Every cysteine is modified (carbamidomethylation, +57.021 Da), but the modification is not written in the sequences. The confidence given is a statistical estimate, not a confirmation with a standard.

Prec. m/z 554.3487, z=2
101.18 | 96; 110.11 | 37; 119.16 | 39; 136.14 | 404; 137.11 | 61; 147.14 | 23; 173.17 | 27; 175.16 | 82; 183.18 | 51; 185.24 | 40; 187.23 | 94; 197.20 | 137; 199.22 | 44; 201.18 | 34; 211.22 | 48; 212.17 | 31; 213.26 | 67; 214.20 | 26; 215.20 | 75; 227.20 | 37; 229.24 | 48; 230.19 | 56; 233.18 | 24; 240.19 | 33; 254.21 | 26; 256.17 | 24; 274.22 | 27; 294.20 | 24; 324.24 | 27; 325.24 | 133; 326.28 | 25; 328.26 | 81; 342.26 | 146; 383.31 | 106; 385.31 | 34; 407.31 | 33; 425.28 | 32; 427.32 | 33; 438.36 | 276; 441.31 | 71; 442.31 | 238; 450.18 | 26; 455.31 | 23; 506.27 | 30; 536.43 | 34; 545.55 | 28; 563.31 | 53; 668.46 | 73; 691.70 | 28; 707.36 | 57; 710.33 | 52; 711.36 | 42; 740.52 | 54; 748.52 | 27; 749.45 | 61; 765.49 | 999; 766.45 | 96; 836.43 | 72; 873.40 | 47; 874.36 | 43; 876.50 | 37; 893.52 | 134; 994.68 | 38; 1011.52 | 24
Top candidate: ITQPIIGPLR
Reliability: very strong, 99%
Could also be: none in contention
Chemical formula: C51H90N14O13 | Matched intensity: 46% | Bonds covered: 7 of 9 | Residues the ladder does not order: P8-L9
Peak assignments:
175.16: y1
385.31: y3
442.31: y4
668.46: y6
765.49: y7
383.31: y7^2
893.52: y8
994.68: y9
215.20: b2
425.28: y4-NH3
748.52: y7-NH3
197.20: b2-H2O
325.24: b3-H2O
187.23: a2
766.45: y7 13C

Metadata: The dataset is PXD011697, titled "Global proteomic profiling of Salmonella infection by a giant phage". The sample material stems from Salmonella phage SPN3US. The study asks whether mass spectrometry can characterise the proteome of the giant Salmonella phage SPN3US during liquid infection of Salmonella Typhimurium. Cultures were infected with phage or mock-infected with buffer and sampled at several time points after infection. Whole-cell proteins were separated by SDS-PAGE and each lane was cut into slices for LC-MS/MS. Sample conditions: material: cells; medium: M9CA medium with glucose. Protein digestion was performed with trypsin. Run on Orbitrap Fusion Lumos. MS2 resolution: low (0.5 m/z tolerance).